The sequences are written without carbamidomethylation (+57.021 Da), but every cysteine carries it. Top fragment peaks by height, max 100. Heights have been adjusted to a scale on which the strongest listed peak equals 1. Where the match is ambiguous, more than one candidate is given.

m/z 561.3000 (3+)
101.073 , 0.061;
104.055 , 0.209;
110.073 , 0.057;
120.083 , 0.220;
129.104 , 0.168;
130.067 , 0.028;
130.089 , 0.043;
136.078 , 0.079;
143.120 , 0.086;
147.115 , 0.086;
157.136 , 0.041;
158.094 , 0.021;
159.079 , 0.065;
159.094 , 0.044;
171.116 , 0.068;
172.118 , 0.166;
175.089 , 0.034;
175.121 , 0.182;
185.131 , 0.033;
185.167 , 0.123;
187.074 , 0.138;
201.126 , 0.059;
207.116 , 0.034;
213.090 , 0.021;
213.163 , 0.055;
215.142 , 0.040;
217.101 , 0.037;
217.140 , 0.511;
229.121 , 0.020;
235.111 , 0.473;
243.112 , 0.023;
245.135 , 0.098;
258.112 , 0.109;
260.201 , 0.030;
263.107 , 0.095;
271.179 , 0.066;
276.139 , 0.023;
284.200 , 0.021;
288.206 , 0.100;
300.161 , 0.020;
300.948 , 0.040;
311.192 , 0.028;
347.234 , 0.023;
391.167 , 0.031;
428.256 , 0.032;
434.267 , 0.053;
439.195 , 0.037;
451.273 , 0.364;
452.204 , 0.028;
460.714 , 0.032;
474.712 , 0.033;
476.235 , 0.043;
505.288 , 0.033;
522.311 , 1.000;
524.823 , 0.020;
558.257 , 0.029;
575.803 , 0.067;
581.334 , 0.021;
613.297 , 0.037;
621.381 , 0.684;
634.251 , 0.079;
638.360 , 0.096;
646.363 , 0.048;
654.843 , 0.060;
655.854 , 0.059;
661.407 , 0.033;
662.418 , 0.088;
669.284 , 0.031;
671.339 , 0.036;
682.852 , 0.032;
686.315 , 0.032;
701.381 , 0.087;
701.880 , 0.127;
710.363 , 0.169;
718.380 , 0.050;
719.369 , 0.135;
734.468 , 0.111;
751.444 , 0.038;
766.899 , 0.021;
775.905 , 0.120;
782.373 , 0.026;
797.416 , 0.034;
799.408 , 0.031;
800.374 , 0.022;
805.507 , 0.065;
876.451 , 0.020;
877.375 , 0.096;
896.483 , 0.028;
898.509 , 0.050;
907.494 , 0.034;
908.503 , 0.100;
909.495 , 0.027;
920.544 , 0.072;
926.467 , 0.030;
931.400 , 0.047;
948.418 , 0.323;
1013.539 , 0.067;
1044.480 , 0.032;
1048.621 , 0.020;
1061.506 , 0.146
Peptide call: DFQNEKDALVAYLR - 0.99
Formula: C75H116N20O24 | Theoretical neutral mass: 1680.8471 Da | Bond coverage: 11 of 13 | Measured neutral mass: 1680.878 Da | Order taken from the database: D1-F2, N4-E5
Matched peaks:
y4 522.311
y5 621.381
a2 235.111
y3 451.273
b8 948.418
imm F 120.083
y1 175.121
b9 1061.506
internal DA 187.074
y12-NH3(2+) 701.880
internal LV-CO 185.167
y6 734.468
y2 288.206
b7 877.375
b2 263.107
y12-H2O(2+) 701.381
internal VA-CO 143.120
imm Y 136.078
b5 634.251
y8 920.544
internal VA 171.116
y2-NH3 271.179
y7 805.507
internal DA-CO 159.079
imm Q 101.073
internal LV 213.163
y11(2+) 646.363
b8-NH3 931.400
internal AL-CO 157.136
b7(2+) 439.195
y4-NH3 505.288
internal AL 185.131
b8(2+) 474.712
b9-NH3 1044.480
internal KDAL 428.256
b3 391.167
y5(2+) 311.192
internal FQ 276.139
internal QN 243.112
y1-NH3 158.094
internal ALV 284.200
y9(2+) 524.823
y9 1048.621
internal DAL 300.161
Probable co-eluting peptide: MLEGTHDFLGFSSLK, 3+, precursor 561.29. Ions: y1 147.115, b2 245.135, y2 260.201, y3 347.234, y4 434.267, y5 581.334, y6 638.360, y7 751.444, y9 1013.539

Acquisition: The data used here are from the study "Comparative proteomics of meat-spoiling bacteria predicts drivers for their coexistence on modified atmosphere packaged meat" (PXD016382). Sample details: material: bacterial cells; medium: meat simulation medium; time: exponential growth phase. The protease here was trypsin. The fragmentation method was HCD, and the measurements were made on Q Exactive HF-X.